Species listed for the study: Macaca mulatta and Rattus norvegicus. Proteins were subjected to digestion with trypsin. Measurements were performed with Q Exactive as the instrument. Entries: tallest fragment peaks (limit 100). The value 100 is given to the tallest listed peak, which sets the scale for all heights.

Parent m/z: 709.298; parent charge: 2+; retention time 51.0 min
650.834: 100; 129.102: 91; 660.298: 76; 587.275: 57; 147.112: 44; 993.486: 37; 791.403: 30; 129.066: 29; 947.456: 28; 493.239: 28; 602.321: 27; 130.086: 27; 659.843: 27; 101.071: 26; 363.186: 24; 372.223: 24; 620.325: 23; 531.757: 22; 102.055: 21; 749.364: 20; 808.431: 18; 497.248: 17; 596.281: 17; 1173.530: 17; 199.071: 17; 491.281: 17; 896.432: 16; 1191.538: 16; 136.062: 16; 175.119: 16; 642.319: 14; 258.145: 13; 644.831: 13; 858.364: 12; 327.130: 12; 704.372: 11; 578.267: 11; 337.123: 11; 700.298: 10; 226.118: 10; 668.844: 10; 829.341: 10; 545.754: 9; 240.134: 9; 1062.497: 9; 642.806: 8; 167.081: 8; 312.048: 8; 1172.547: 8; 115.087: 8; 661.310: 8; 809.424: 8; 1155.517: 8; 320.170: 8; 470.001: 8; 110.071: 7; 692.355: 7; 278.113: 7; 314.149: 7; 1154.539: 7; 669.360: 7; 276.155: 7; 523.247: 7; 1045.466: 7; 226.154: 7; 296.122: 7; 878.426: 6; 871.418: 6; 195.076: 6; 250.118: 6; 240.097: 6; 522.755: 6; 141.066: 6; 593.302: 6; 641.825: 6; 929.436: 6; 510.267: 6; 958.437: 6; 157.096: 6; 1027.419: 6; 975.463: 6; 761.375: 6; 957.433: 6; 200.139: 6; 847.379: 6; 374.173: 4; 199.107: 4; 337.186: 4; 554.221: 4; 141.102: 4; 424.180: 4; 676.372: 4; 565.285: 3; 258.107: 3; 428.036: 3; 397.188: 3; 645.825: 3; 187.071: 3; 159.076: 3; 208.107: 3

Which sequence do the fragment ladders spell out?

In neutral form, the 2+ precursor at m/z 709.298 has a mass of 1416.581 Da.

y ions, from the C-terminus, starting at water plus a proton (19.018):
y1 147.112: +128.094 = K
y2 276.155: +129.043 = E
y3 363.186: +87.031 = S
y4 491.281: +128.095 = K
y5 620.325: +129.044 = E
y6 749.364: +129.039 = E
y7 896.432: +147.068 = F
y8 993.486: +97.054 = P
From: last y ion; to: whole peptide (MH+); difference: 424.10 = an unread stretch

We read the b series from the N-terminus, starting from a proton (1.007):
b(n) 129.066: +128.059 = perhaps Q, or A + G (order unknown)
b(n) 258.107: +129.041 = E

From b 258.107, y 993.486 and the neutral mass: 167.00 = S(+79.97)

The steps fix (128.059 Da)ES(ph)PFEEKSEK, where a mass stands for residues that they leave open.

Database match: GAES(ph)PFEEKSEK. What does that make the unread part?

GA accounts for the 128.059 gap (calc. 128.059).
Its calculated mass is 1416.581 Da, and the precursor gives 1416.581.

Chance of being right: 0.99
Ion assignments:
m/z 101.071: a2
m/z 102.055: Imm-E
m/z 129.066: b2
m/z 129.102: y1-H2O
m/z 130.086: y1-NH3
m/z 147.112: y1
m/z 240.097: b3-H2O
m/z 258.107: b3
m/z 258.145: y2-H2O
m/z 276.155: y2
m/z 327.130: b4-H3PO4
m/z 363.186: y3
m/z 374.173: int PFE
m/z 424.180: b5-H3PO4
m/z 491.281: y4
m/z 497.248: y8^2+
m/z 531.757: y9-H3PO4^2+
m/z 596.281: y10-H3PO4^2+
m/z 620.325: y5
m/z 700.298: precursor-H2O^2+
m/z 749.364: y6
m/z 829.341: b8-H3PO4
m/z 878.426: y7-H2O
m/z 896.432: y7
m/z 957.433: b9-H3PO4
m/z 958.437: b9-H3PO4 13C
m/z 993.486: y8
m/z 1062.497: y9-H3PO4
m/z 1191.538: y10-H3PO4